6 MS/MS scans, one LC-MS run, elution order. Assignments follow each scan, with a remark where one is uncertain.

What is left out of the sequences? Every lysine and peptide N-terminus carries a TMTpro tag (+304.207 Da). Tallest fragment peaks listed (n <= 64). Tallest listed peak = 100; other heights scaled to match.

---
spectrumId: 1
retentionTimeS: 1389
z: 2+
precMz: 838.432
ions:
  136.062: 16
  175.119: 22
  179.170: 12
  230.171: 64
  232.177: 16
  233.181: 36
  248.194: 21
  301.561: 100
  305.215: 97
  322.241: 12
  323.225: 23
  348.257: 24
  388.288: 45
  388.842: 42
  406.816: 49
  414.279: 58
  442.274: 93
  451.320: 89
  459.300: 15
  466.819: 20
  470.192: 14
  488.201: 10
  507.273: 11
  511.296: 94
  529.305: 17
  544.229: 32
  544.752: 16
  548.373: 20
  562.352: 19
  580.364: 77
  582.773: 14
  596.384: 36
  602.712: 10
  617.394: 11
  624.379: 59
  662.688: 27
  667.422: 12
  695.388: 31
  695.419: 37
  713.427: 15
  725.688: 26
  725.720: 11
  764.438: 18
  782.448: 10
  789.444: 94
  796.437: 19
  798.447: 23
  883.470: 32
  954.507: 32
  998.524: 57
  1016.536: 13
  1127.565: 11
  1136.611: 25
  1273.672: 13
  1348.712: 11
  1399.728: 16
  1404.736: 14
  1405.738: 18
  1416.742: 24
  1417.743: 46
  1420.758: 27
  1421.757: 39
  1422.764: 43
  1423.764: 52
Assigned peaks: 451.320: y1 +K, 580.364: y2 +E, 695.388: y3 +D, 796.437: y4 +T, 883.470: y5 +S, 954.507: y6 +A, 442.274: b1 +H, 562.352: y2-H2O, 1136.611: y8-H3PO4, 511.296: b2-H3PO4, 624.379: b3-H3PO4, 695.419: b4-H3PO4, 782.448: b5-H3PO4, 998.524: b7-H3PO4, 1127.565: b8-H3PO4, 414.279: a1, 789.444: precursor-H3PO4^2, 305.215: whole tag
Match: HS(ph)LASTDEK (confidence 0.85); or HSLAS(ph)TDEK (confidence 0.15)
The doubt is over which residue is modified.
Matched intensity: 45%; Observed mass: 1674.849 Da; Stretches of unproven order: S2-L3

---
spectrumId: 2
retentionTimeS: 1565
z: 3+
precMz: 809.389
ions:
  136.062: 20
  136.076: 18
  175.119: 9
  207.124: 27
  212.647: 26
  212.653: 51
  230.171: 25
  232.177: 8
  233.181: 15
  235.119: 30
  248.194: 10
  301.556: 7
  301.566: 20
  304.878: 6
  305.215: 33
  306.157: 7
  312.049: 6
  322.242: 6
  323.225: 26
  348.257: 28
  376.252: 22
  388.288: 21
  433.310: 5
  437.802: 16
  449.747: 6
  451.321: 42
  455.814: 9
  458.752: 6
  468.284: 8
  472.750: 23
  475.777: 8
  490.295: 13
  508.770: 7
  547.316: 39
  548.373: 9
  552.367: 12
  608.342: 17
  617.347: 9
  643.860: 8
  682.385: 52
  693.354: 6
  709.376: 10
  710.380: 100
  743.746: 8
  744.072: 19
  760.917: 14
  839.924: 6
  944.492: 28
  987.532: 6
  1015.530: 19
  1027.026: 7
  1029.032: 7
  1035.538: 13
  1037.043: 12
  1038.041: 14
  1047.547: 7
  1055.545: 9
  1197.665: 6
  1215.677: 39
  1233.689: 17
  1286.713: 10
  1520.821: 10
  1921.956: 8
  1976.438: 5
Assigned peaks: 451.321: y1 +K, 552.367: y2 +T, 376.252: b1 +A, 490.295: b2 +N, 547.316: b3 +G, 710.380: b4 +Y, 944.492: b6 +PH, 472.750: b6^2, 1015.530: b7 +A, 433.310: y1-H2O, 468.284: y6-H3PO4^2, 693.354: b4-NH3, 348.257: a1, 682.385: a4, 987.532: a7, 306.157: PHA internal, 136.076: immonium Y, 305.215: whole tag
Match: ANGYPHAPGGS(ph)TRGS(ph)TK (confidence 0.50); or ANGYPHAPGGS(ph)T(ph)RGSTK (confidence 0.35); or ANGYPHAPGGST(ph)RGS(ph)TK (confidence 0.05)
The doubt is over which residue is modified.
Observed mass: 2425.145 Da

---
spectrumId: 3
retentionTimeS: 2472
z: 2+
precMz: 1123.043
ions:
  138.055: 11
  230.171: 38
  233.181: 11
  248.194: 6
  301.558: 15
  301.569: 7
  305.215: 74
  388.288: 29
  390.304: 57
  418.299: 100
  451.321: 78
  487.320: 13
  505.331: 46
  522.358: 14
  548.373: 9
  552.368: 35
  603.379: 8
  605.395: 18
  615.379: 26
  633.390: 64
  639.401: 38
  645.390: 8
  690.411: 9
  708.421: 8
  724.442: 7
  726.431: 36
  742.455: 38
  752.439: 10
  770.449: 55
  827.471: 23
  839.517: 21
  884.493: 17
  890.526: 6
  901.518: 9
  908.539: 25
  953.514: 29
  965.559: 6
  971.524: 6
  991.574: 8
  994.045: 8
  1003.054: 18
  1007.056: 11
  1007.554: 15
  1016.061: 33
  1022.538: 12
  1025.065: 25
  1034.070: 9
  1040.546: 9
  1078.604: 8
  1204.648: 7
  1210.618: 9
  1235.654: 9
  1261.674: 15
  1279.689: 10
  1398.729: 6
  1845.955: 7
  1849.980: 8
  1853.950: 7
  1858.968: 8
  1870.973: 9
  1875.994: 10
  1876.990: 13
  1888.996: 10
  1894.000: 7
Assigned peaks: 451.321: y1 +K, 552.368: y2 +T, 639.401: y3 +S, 726.431: y4 +S, 839.517: y5 +L, 418.299: b1 +I, 505.331: b2 +S, 633.390: b3 +Q, 770.449: b4 +H, 827.471: b5 +G, 884.493: b6 +G, 971.524: b7 +S, 708.421: y4-H2O, 908.539: y6-H3PO4, 487.320: b2-H2O, 615.379: b3-H2O, 752.439: b4-H2O, 953.514: b7-H2O, 1040.546: b8-H3PO4, 390.304: a1, 605.395: a3, 742.455: a4, 305.215: whole tag
Match: ISQHGGSS(ph)TS(ph)LSSTK (confidence 0.55); or ISQHGGSST(ph)S(ph)LSSTK (confidence 0.35)
The doubt is over which residue is modified.
Observed mass: 2244.071 Da

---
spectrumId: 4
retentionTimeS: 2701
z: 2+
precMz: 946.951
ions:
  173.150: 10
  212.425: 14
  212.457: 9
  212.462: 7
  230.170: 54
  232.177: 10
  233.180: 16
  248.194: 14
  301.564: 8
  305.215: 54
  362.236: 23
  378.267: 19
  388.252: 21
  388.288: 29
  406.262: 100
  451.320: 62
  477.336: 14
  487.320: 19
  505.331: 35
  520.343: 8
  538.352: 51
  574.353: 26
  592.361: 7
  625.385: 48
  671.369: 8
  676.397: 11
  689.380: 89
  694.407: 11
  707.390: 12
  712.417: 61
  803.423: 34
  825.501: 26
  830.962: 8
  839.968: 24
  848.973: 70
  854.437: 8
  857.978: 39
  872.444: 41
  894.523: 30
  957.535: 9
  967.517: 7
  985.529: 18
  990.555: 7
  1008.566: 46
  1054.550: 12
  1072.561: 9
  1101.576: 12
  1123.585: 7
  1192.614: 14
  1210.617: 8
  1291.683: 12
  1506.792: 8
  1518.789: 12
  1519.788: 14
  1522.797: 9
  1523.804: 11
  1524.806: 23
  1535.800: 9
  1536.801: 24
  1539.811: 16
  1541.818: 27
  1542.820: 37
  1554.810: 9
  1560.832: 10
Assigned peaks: 451.320: y1 +K, 538.352: y2 +S, 625.385: y3 +S, 712.417: y4 +S, 825.501: y5 +L, 406.262: b1 +T, 505.331: b2 +V, 520.343: y2-H2O, 694.407: y4-H2O, 894.523: y6-H3PO4, 1008.566: y7-H3PO4, 1123.585: y8-H3PO4, 487.320: b2-H2O, 574.353: b3-H3PO4, 689.380: b4-H3PO4, 803.423: b5-H3PO4, 378.267: a1, 477.336: a2, 305.215: whole tag
Match: TVS(ph)DNS(ph)LSSSK (confidence 0.98)
Matched intensity: 49%; Observed mass: 1891.887 Da; Stretches of unproven order: S3-S6

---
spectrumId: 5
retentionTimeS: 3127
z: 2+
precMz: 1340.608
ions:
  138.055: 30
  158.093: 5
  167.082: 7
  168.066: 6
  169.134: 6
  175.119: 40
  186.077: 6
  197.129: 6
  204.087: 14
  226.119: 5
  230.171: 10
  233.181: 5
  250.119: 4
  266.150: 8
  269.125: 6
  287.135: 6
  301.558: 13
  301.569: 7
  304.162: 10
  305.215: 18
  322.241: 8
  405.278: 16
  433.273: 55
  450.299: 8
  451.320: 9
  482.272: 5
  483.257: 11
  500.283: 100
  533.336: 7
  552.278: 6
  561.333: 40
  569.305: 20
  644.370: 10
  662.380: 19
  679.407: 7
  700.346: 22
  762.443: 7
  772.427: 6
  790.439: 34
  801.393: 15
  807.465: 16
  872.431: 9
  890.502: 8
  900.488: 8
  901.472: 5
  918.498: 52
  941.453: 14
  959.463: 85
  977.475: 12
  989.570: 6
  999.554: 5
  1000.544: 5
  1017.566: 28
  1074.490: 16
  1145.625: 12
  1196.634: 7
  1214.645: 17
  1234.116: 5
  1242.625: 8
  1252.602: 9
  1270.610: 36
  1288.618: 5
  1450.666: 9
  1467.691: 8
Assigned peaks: 175.119: y1 +R, 304.162: y2 +E, 500.283: y4 +PV, 433.273: b1 +Q, 561.333: b2 +Q, 662.380: b3 +T, 790.439: b4 +Q, 918.498: b5 +Q, 1017.566: b6 +V, 1145.625: b7 +Q, 158.093: y1-NH3, 287.135: y2-NH3, 482.272: y4-H2O, 483.257: y4-NH3, 569.305: y5-H3PO4, 700.346: y6-H3PO4, 801.393: y7-H3PO4, 872.431: y8-H3PO4, 959.463: y9-H3PO4, 1074.490: y10-H3PO4, 1270.610: y12-H3PO4, 644.370: b3-H2O, 772.427: b4-H2O, 900.488: b5-H2O, 901.472: b5-NH3, 999.554: b6-H2O, 1000.544: b6-NH3, 1214.645: b8-H3PO4, 405.278: a1, 533.336: a2, 762.443: a4, 890.502: a5, 989.570: a6, 169.134: PV-CO internal, 197.129: PV internal, 305.215: whole tag
Match: QQTQQVQS(ph)PVDSATMS(ph)PVER (confidence 0.99)
Matched intensity: 75%; Observed mass: 2679.201 Da; Stretches of unproven order: S8-S16, P17-V18

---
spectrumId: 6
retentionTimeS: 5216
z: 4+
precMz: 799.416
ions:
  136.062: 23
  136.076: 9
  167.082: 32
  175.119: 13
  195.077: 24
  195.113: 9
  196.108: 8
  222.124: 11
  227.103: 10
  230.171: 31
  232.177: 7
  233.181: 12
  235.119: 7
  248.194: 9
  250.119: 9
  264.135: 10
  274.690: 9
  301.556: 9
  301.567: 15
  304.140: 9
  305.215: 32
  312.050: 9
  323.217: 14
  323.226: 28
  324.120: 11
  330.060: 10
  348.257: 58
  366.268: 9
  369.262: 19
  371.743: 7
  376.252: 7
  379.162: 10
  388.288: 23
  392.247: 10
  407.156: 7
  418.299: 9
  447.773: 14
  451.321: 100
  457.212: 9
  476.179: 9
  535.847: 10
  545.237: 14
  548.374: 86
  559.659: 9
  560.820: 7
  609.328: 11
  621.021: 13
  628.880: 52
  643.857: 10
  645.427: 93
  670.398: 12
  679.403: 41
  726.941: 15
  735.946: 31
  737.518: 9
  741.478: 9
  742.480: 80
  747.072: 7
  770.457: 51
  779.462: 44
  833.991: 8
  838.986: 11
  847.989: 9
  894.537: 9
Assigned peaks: 451.321: y1 +K, 548.374: y2 +P, 274.690: y2^2, 645.427: y3 +P, 323.217: y3^2, 742.480: y4 +P, 371.743: y4^2, 737.518: b1 +K, 369.262: b1^2, 535.847: b4^2 +VSF, 628.880: b6^2 +AD, 679.403: b7^2 +T, 735.946: b8^2 +I, 779.462: b9^2 +S, 847.989: b10^2 +H, 670.398: b7-H2O^2, 726.941: b8-H2O^2, 770.457: b9-H2O^2, 838.986: b10-H2O^2, 195.113: PP internal, 227.103: PE internal, 235.119: HP internal, 305.215: whole tag
Match: KVSFADTISHPS(ph)PETS(ph)PPPK (confidence 0.50); or KVSFADTISHPSPET(ph)S(ph)PPPK (confidence 0.15); or KVSFADTISHPS(ph)PET(ph)SPPPK (confidence 0.10); or KVSFADTIS(ph)HPSPETS(ph)PPPK (confidence 0.10)
The doubt is over which residue is modified.
Observed mass: 3193.635 Da

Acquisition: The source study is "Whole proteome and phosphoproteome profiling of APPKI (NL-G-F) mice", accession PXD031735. Source species: Mus musculus. The sample: material: brain. The digestion used trypsin. The mass spectrometer used was Q Exactive HF, with HCD as the fragmentation method.